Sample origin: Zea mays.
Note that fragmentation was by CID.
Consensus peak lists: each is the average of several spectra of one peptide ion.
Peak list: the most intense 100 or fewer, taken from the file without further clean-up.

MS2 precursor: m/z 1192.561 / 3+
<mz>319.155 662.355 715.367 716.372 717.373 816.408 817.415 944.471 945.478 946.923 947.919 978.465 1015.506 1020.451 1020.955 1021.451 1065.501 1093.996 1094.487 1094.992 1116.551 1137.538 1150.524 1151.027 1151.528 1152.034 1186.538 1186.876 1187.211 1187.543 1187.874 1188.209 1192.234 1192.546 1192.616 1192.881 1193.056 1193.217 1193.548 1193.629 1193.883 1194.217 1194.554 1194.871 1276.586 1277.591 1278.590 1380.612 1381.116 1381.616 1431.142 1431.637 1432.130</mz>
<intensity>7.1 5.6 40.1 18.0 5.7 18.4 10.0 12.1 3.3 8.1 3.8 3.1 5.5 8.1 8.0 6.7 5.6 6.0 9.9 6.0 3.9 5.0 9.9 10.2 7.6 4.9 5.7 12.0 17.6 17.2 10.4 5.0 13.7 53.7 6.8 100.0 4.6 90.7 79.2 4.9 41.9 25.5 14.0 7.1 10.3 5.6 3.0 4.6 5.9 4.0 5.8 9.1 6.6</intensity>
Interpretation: HTGPGVLSMANAGPDTNGSQFFIC[Carbamidomethyl]TAQTPWLDGK (prob. 90%)
Modifications: carbamidomethylation on C24
Theoretical neutral mass: 3574.6609 Da
Backbone bonds with an ion: 13 of 33
Order taken from the database: H1-L7, S8-N11, A12-N17, G18-Q20, P29-L31, D32-K34
Peak labels:
319.155 → y3
662.355 → b7
715.367 → y6
716.372 → y6 13C
717.373 → y6 13C2
816.408 → y7
817.415 → y7 13C
944.471 → y8
945.478 → y8 13C
946.923 → b20^2
978.465 → y17^2
1015.506 → y9
1020.451 → b21^2
1020.955 → b21^2 13C
1021.451 → b21^2 13C2
1065.501 → b11
1093.996 → b22^2
1094.487 → b22^2 13C
1094.992 → b22^2 13C2
1116.551 → y10
1150.524 → b23^2
1151.027 → b23^2 13C
1151.528 → b23^2 13C2
1152.034 → b23^2 13C3
1186.538 → precursor-H2O^3
1186.876 → precursor-H2O^3 13C
1187.211 → precursor-H2O^3 13C2
1187.543 → precursor-H2O^3 13C3
1192.546 → precursor^3
1192.881 → precursor^3 13C
1193.217 → precursor^3 13C2
1193.548 → precursor^3 13C3
1276.586 → y11
1277.591 → y11 13C
1278.590 → y11 13C2
1380.612 → b27^2
1381.116 → b27^2 13C
1381.616 → b27^2 13C2
1431.142 → b28^2
1431.637 → b28^2 13C
1432.130 → b28^2 13C2